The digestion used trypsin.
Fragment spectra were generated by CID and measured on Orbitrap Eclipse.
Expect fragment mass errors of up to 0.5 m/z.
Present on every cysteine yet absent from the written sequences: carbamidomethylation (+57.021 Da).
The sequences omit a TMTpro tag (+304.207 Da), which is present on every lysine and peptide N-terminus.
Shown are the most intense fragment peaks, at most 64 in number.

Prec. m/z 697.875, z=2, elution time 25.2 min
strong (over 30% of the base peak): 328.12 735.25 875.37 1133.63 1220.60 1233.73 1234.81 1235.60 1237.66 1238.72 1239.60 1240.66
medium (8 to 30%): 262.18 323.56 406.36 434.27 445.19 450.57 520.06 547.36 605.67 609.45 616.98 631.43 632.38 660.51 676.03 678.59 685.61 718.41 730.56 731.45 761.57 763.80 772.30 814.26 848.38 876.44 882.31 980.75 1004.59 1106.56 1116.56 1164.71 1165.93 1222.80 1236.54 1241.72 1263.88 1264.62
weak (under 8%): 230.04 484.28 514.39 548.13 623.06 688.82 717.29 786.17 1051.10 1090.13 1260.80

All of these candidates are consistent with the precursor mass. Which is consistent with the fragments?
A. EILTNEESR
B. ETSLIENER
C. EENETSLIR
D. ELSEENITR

Choose A, EILTNEESR. Series b and y, matched ions: 12 for A, 6 for B, 3 for C and 7 for D.

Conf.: near certain, 99%
Fragment annotation:
ion	m/z
y2 +SR	262.18
y6	735.25
y7 +L	848.38
b1 +E	434.27
b2 +I	547.36
b3 +L	660.51
b4 +T	761.57
b6 +NE	1004.59
b7 +E	1133.63
b8 +S	1220.60
y6-H2O	717.29
b7-NH3	1116.56
a1	406.36
parent-H2O^2	688.82